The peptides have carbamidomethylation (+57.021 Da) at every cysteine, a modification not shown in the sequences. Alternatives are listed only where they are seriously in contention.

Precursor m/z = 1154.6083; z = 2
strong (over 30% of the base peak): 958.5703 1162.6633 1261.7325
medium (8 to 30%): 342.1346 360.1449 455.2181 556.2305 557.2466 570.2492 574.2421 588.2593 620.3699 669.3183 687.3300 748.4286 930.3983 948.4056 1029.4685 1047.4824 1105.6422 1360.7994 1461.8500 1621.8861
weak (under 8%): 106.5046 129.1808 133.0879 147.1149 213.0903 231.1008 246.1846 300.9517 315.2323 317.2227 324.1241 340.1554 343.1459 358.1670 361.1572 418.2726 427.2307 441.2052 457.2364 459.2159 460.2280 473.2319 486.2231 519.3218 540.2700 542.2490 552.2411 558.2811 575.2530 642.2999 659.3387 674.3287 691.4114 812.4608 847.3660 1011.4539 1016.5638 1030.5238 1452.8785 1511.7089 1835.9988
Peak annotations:
  147.1149 y1
  213.0903 b2-H2O
  231.1008 b2
  246.1846 y2
  317.2227 y3
  340.1554 int EID-H2O
  342.1346 b3-H2O
  343.1459 int VCT-H2O
  358.1670 int EID
  360.1449 b3
  361.1572 int VCT
  418.2726 y4
  455.2181 b4-H2O
  457.2364 int EIDV
  459.2159 int TEID
  460.2280 int VCTV
  473.2319 b4
  519.3218 y5
  570.2492 b5-H2O
  588.2593 b5
  620.3699 y6
  659.3387 a6
  669.3183 b6-H2O
  687.3300 b6
  691.4114 y7
  748.4286 y8
  847.3660 b7
  930.3983 b8-H2O
  948.4056 b8
  958.5703 y10
  1029.4685 b9-H2O
  1047.4824 b9
  1105.6422 y11
  1162.6633 y12
  1261.7325 y13
  1360.7994 y14
  1461.8500 y15
  1621.8861 y16
  1835.9988 y18
Candidates:
  ETEIDVCTVVGFPLGATTTAVK (99%)
Mods: only the fixed ones; Mass error: +15.3 ppm; Cleavages seen: 19 of 21; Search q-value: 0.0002

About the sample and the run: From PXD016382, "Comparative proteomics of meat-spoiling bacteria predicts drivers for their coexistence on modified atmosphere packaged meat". Conditions of this sample: material: bacterial cells; medium: meat simulation medium; time: exponential growth phase. Enzymatic digestion was performed using trypsin. The instrument in this experiment was Q Exactive HF-X; ions were fragmented by HCD.